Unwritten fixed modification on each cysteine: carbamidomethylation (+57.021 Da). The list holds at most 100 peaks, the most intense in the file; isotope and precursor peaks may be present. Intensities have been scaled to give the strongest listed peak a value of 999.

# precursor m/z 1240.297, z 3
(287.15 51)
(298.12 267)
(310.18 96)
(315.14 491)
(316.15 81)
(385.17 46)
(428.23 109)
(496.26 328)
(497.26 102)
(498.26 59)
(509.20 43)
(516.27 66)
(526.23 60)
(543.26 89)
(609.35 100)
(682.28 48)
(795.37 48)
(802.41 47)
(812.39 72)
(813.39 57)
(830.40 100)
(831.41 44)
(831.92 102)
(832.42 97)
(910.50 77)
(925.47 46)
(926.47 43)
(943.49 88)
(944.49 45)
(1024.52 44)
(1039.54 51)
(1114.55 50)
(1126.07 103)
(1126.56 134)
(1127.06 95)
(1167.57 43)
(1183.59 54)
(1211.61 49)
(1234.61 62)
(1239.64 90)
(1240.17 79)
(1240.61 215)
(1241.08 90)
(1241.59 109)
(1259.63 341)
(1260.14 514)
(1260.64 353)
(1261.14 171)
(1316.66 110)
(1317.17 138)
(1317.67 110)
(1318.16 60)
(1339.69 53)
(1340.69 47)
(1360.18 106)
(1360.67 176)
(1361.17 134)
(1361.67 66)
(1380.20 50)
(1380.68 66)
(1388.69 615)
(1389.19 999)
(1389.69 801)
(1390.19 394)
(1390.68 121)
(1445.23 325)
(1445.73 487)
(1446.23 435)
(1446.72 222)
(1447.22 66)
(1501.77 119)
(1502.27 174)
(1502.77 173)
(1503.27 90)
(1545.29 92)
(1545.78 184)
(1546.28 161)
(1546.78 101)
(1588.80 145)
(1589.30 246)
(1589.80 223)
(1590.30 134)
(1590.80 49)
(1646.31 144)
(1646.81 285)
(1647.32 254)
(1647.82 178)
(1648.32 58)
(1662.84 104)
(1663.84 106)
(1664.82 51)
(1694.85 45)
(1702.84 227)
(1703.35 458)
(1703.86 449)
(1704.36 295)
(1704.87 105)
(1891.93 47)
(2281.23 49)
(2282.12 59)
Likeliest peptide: WQLDSSLIGSNPGLGFRPMPPESNVESTLIWYK
Match probability: 90%
PTMs: none
Monoisotopic mass: 3717.8501 Da
Share of listed intensity explained: 88%
Bonds covered: 18 of 32
Protein: Sodium/potassium-transporting ATPase subunit beta-2 (100120521, A0A7M7G561)
Taxon: Nasonia vitripennis
Residues whose order the peaks leave open: W1-Q2, P12-M19, S23-V25, S27-L29, Y32-K33
Peaks accounted for: y25^2 M+1 = 1389.19, y25^2 M+2 = 1389.69, y25^2 = 1388.69, y22^2 M+1 = 1260.14, b2 = 315.14, y26^2 M+1 = 1445.73, y31^2 M+1 = 1703.35, y31^2 M+2 = 1703.86, y26^2 M+2 = 1446.23, y25^2 M+3 = 1390.19, y22^2 M+2 = 1260.64, y22^2 = 1259.63, y3 = 496.26, y26^2 = 1445.23, y31^2 M+3 = 1704.36, y30^2 M+1 = 1646.81, b2-NH3 = 298.12, y30^2 M+2 = 1647.32, y29^2 M+1 = 1589.30, y31^2 = 1702.84, y29^2 M+2 = 1589.80, y26^2 M+3 = 1446.72, y28^2 M+1 = 1545.78, y30^2 M+3 = 1647.82, y24^2 M+1 = 1360.67, y27^2 M+1 = 1502.27, y27^2 M+2 = 1502.77, y22^2 M+3 = 1261.14, y28^2 M+2 = 1546.28, y29^2 = 1588.80, y30^2 = 1646.31, y23^2 M+1 = 1317.17, y29^2 M+3 = 1590.30, b21^2 M+1 = 1126.56, y24^2 M+2 = 1361.17, y27^2 = 1501.77, y23^2 = 1316.66, y23^2 M+2 = 1317.67, b3 = 428.23, y14 M+1 = 1663.84, y24^2 = 1360.18, y14 = 1662.84, b21^2 = 1126.07, y3 M+1 = 497.26, y14^2 = 831.92, y28^2 M+3 = 1546.78, b7 = 830.40, y4 = 609.35, y14^2 M+1 = 832.42, y2 = 310.18, b21^2 M+2 = 1127.06, y28^2 = 1545.29, y27^2 M+3 = 1503.27, b4 = 543.26, b8 = 943.49, internal LDS = 316.15, y7 = 910.50, b7-H2O = 812.39, y24^2 M+3 = 1361.67, prec-NH3^3 = 1234.61, b4-NH3 = 526.23, y23^2 M+3 = 1318.16, y3 M+2 = 498.26, y11 = 1339.69, a2 = 287.15, y8 = 1039.54, a7 = 802.41, y11 M+1 = 1340.69, b8-H2O = 925.47, b8 M+1 = 944.49, b7 M+1 = 831.41

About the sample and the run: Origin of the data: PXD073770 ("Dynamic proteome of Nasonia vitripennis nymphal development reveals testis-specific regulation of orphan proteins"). Sample from Nasonia vitripennis. Proteolysis was carried out with trypsin. Measured on Q Exactive HF.